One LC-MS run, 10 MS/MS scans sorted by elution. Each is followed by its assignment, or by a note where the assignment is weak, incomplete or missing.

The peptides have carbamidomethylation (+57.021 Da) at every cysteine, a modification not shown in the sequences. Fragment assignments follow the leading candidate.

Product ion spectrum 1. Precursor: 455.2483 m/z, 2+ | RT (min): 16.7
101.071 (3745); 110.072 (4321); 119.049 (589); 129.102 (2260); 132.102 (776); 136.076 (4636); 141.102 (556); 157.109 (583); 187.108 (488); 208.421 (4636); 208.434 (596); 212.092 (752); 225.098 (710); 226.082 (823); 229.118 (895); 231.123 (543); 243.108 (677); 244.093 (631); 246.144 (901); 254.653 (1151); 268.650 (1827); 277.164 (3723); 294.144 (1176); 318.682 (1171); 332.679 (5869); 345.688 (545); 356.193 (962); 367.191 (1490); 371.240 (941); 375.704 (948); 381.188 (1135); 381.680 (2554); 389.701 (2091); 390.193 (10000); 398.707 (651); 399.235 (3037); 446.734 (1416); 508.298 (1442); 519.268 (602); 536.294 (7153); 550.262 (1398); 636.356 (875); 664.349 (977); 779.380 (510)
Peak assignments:
ion	m/z
imm Q	101.071
imm H	110.072
y1+	132.102
y2-NH3+	229.118
y2+	246.144
b4++	268.650
b5++	332.679
y3-H2O+	356.193
a3+	371.240
b6-NH3++	381.188
b6++	389.701
b3+	399.235
precursor-NH3++	446.734
a4+	508.298
b4-NH3+	519.268
b4+	536.294
a5+	636.356
b5+	664.349
Peptide: RIEHQNL (60%)
Precursor neutral mass: 908.482 Da

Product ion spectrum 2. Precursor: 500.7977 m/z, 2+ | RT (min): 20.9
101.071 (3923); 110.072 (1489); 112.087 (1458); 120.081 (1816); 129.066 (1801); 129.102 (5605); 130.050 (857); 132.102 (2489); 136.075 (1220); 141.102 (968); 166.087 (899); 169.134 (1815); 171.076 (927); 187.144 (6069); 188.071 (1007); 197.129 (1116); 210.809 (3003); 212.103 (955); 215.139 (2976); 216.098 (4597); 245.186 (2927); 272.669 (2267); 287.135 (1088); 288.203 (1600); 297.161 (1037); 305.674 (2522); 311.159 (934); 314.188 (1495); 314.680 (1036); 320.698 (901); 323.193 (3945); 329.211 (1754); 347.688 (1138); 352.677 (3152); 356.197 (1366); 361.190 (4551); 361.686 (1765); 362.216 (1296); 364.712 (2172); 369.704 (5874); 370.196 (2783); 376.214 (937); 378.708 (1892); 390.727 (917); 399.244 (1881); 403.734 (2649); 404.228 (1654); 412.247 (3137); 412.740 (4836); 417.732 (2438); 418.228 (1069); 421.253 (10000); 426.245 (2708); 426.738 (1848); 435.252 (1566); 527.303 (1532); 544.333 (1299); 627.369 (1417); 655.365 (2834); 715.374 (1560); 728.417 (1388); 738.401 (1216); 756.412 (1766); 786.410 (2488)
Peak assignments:
ion	m/z
imm Q	101.071
imm R-NH3	112.087
y1+	132.102
y2+	245.186
b6-H2O++	369.704
b6-NH3++	370.196
b6++	378.708
b3+	399.244
b7-H2O++	426.245
b7-NH3++	426.738
b7++	435.252
b4+	527.303
a5+	627.369
b5+	655.365
a6+	728.417
b6-H2O+	738.401
b6+	756.412
Peptide: RKNQQTLL (80%)
Precursor neutral mass: 999.581 Da

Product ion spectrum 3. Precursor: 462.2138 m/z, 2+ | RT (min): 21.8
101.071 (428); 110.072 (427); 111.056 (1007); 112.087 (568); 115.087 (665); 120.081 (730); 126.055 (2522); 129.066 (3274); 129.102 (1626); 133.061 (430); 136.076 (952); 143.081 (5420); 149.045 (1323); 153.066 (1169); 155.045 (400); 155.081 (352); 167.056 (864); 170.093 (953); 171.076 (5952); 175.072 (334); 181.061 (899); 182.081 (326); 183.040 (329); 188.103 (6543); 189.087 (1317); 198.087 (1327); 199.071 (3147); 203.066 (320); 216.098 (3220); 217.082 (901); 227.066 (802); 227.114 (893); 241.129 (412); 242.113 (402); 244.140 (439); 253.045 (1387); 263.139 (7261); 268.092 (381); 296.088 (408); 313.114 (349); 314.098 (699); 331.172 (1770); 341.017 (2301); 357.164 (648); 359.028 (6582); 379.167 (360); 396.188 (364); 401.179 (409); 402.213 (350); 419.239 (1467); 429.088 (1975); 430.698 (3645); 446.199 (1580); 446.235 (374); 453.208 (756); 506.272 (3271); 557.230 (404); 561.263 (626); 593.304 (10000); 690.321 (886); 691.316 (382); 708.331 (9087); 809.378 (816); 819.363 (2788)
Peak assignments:
ion	m/z
imm R-NH3	112.087
imm F	120.081
int. SS	175.072
a2+	188.103
int. TD-CO	189.087
b2-H2O+	198.087
b2-NH3+	199.071
int. DS	203.066
b2+	216.098
int. TD	217.082
int. SR	244.140
y2+	263.139
b3-H2O+	313.114
b3-NH3+	314.098
int. SSR	331.172
y7-H2O++	396.188
y3-NH3+	402.213
y3+	419.239
int. DSSR	446.199
precursor-H2O++	453.208
y4+	506.272
y5+	593.304
y6-H2O+	690.321
y6+	708.331
y7+	809.378
Peptide: NTDSSRPF (99%)
Calculated monoisotopic mass: 922.4145 Da; Precursor mass error: -1.5 ppm; Cleavages seen: 6 of 7; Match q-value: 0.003; Precursor neutral mass: 922.413 Da

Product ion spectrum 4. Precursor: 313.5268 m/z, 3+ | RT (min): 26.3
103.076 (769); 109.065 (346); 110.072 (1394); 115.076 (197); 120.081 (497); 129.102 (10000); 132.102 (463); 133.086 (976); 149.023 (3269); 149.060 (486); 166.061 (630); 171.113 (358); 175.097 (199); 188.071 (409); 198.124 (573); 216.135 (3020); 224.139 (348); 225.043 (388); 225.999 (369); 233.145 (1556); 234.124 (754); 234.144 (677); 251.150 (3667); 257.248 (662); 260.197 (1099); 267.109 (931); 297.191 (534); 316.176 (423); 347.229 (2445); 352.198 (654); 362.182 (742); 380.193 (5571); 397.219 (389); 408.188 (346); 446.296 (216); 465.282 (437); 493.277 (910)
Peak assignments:
ion	m/z
imm H	110.072
y1+	132.102
b2+	251.150
y2+	260.197
y3+	347.229
a3+	352.198
b3-H2O+	362.182
b3+	380.193
y4+	446.296
a4+	465.282
b4+	493.277
Peptide: IHEIVSKL (98%)
Calculated monoisotopic mass: 937.5597 Da; Precursor mass error: -1.2 ppm; Cleavages seen: 6 of 7; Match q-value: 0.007; Precursor neutral mass: 937.559 Da

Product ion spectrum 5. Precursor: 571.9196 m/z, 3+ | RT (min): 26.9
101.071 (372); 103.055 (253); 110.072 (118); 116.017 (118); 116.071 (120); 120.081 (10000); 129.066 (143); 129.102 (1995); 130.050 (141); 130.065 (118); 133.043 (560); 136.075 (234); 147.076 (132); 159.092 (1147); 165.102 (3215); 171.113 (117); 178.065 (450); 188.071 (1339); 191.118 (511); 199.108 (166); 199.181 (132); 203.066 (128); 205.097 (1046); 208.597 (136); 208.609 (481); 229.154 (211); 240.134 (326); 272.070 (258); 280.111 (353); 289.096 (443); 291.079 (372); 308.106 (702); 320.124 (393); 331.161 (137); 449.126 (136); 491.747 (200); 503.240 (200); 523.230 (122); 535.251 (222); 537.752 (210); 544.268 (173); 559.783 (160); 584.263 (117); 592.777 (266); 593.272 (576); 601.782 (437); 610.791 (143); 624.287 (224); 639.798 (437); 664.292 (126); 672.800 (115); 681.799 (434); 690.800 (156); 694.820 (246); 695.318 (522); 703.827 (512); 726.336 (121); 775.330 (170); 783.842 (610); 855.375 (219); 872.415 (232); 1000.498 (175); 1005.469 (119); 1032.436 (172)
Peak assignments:
ion	m/z
imm Q	101.071
imm F	120.081
imm C(cam)	133.043
imm W	159.092
int. SD	203.066
y1+	205.097
a2+	280.111
int. CQ	289.096
b2+	308.106
y2+	320.124
int. KSD	331.161
int. CQC	449.126
y8++	503.240
y4+	535.251
y9++	559.783
y10++	639.798
y5+	664.292
y11-H2O++	694.820
y11-NH3++	695.318
y11++	703.827
y6-NH3+	775.330
y12++	783.842
y8+	1005.469
Peptide: FCQCIRGQEKSDW (99%)
Calculated monoisotopic mass: 1712.7399 Da; Precursor mass error: -1.7 ppm; Cleavages seen: 9 of 12; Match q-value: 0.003; Precursor neutral mass: 1712.737 Da

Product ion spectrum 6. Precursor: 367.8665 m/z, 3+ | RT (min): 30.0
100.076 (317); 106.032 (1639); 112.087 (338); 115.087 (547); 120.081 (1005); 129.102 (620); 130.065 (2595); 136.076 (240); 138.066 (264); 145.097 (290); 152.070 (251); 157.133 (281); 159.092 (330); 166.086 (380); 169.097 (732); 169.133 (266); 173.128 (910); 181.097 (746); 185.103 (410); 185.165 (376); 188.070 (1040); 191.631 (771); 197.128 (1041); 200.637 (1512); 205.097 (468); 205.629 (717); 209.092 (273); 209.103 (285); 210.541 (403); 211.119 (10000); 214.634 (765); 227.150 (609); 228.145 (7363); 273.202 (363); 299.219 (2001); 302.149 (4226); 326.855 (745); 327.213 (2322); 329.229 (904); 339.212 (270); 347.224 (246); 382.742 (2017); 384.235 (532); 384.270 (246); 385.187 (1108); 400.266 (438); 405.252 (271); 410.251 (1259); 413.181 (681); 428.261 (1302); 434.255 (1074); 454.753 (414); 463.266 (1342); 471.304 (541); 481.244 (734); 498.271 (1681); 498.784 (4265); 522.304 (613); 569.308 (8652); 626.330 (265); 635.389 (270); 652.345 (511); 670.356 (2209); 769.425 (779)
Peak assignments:
ion	m/z
imm R-NH3	112.087
b2-NH3+	211.119
b2+	228.145
a3+	299.219
b3+	327.213
b4+	384.235
Peptide: RAVGGGAAAVCL (50%)
Precursor neutral mass: 1100.578 Da

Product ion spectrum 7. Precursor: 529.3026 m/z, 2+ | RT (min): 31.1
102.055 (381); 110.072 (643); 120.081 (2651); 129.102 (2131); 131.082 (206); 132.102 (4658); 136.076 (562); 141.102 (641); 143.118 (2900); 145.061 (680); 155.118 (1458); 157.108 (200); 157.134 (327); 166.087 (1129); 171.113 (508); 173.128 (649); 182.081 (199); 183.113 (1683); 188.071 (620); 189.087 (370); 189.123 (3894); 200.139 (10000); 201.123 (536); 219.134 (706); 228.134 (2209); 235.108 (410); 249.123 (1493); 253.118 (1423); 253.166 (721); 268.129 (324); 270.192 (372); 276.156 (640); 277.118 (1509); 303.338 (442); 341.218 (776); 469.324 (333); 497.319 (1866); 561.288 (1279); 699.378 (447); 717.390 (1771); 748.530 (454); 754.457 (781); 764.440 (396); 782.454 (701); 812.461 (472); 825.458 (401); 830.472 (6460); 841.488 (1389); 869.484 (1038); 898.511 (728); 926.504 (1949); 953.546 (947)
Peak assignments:
ion	m/z
y1+	132.102
int. SG	145.061
y2-H2O+	171.113
int. ST	189.087
y2+	189.123
a2+	200.139
b2+	228.134
int. LR	270.192
y3+	276.156
b3+	341.218
a4+	469.324
b4+	497.319
y6+	561.288
y7-H2O+	699.378
y7+	717.390
a7+	754.457
b7-H2O+	764.440
b7+	782.454
y8-H2O+	812.461
y8+	830.472
a8+	841.488
b8+	869.484
a9+	898.511
b9+	926.504
Peptide: NLLRPSTSGL (95%)
Calculated monoisotopic mass: 1056.5928 Da; Precursor mass error: -2.0 ppm; Cleavages seen: 6 of 9; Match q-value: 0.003; Precursor neutral mass: 1056.591 Da

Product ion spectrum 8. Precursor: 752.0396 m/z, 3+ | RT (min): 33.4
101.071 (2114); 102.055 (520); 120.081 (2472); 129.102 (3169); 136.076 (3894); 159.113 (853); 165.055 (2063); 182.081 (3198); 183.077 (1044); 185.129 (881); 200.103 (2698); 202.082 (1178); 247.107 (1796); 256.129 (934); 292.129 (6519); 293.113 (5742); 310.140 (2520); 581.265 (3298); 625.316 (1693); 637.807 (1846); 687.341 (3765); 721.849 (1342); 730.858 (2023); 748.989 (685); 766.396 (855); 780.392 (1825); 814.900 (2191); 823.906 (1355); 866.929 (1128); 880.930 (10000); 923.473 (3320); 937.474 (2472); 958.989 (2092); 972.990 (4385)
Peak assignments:
ion	m/z
imm Q	101.071
imm E	102.055
imm Y	136.076
y1+	182.081
int. LA	185.129
int. AQ	200.103
int. SN	202.082
y2-H2O+	292.129
y2-NH3+	293.113
y2+	310.140
b11++	581.265
b12++	637.807
b13++	687.341
b14-H2O++	721.849
b14++	730.858
b15++	780.392
b16-H2O++	814.900
b16++	823.906
b17++	880.930
b18++	937.474
b19++	972.990
Peptide: RSASQEGRSSDLVSVSNLAQY (99%)
Calculated monoisotopic mass: 2253.0986 Da; Precursor mass error: -0.7 ppm; Cleavages seen: 10 of 20; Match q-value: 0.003; Protein: VWFD domain-containing protein (BOX15_Mlig008746g4, A0A267DGG5); Precursor neutral mass: 2253.097 Da

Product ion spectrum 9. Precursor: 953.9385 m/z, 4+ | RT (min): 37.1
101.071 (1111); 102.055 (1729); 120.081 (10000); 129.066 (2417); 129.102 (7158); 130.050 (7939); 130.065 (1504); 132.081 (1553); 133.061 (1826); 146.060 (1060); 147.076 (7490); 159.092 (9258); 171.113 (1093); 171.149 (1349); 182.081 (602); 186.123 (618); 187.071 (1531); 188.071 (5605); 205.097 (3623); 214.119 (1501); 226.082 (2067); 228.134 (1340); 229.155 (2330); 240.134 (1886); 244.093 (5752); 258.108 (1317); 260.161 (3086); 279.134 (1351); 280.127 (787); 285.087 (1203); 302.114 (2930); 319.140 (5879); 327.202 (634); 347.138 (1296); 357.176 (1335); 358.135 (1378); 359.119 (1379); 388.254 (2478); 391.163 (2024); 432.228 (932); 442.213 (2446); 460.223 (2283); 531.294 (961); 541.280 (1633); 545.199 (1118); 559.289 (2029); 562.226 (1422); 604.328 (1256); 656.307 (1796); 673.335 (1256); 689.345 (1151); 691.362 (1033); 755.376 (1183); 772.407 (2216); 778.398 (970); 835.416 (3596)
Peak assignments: none
Peptide: none found
Precursor neutral mass: 3811.725 Da

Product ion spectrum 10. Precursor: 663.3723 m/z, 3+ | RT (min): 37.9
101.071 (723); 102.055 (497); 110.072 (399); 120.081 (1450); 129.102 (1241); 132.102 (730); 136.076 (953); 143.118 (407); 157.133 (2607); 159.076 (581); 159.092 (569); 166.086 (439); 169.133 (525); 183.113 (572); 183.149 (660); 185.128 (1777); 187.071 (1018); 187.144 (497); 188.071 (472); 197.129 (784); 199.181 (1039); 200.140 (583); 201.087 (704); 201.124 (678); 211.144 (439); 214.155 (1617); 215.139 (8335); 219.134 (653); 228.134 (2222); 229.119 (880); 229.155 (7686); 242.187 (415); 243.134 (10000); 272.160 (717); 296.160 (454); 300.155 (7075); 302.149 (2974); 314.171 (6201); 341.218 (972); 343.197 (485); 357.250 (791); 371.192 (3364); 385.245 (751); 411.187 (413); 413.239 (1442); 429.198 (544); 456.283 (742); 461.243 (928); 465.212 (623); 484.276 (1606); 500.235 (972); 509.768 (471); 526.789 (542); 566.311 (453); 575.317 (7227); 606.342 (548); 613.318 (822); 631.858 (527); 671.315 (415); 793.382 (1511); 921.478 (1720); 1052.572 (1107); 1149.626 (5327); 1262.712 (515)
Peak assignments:
ion	m/z
imm E	102.055
y1+	132.102
int. AL-CO	157.133
int. DA-CO	159.076
int. AL	185.128
int. DA	187.071
int. EA	201.087
int. LD-CO	201.124
y2-H2O+	211.144
a2+	215.139
int. LD	229.119
y2+	229.155
b2+	243.134
b3-H2O+	296.160
int. ALD	300.155
b3+	314.171
y3+	357.250
int. ALDA	371.192
int. LDAI	413.239
int. EALD	429.198
y9++	526.789
y10-H2O++	566.311
y10++	575.317
b6+	613.318
y11++	631.858
y9+	1052.572
y10+	1149.626
y11+	1262.712
Peptide: IEALDAIIPPERPTDKPL (99%)
Calculated monoisotopic mass: 1987.0990 Da; Precursor mass error: -2.0 ppm; Cleavages seen: 9 of 17; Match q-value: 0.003; Precursor neutral mass: 1987.095 Da

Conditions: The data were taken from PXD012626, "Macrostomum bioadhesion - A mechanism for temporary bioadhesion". Source organism: Macrostomum lignano. Recorded for this sample: strain: DV1; material: adhesive footprints. The digest was prepared with chymotrypsin. Note that the data were acquired on Q Exactive with HCD fragmentation.